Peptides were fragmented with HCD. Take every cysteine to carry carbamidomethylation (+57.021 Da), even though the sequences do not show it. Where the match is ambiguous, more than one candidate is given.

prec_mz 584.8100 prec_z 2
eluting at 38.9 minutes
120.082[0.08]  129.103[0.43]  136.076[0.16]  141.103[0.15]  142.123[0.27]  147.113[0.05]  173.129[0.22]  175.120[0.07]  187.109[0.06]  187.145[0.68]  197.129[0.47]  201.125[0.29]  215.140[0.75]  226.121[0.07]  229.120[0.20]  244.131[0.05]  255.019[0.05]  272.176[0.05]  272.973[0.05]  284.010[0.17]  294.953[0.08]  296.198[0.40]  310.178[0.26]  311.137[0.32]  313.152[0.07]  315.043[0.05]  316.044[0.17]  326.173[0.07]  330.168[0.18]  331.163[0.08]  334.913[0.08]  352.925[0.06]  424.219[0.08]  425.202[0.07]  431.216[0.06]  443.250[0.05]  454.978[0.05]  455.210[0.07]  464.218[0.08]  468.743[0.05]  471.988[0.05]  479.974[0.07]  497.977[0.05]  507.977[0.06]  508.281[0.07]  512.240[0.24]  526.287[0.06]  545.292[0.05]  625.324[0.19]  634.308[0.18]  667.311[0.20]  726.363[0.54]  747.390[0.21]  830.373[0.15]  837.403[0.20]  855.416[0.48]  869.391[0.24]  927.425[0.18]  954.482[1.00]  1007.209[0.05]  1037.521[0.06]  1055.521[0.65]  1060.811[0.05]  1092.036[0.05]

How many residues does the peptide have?
Residues: 10.

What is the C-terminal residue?
That is tyrosine (Y).

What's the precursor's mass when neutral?
Multiplying (m/z − 1.00728) by 2 gives a neutral mass of 1167.605 Da.

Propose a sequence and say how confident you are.
ITVETLSDKY
Conf.: 99%

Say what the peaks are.
y8 (954.482); b2 (215.140); a2 (187.145); y9 (1055.521); y6 (726.363); y7 (855.416); b2-H2O (197.129); b3-H2O (296.198); int(TV) (201.125); y2 (310.178); y4 (512.240); int(TV-CO) (173.129); int(VE) (229.120); y7-H2O (837.403); y5 (625.324); int(TVE) (330.168); immonium Y (136.076); int(SDK) (331.163); int(SDK-H2O) (313.152); y3 (425.202); int(TVET) (431.216); b5-H2O (526.287); y9-H2O (1037.521); int(DK) (244.131); y8-H2O++ (468.743); b4 (443.250)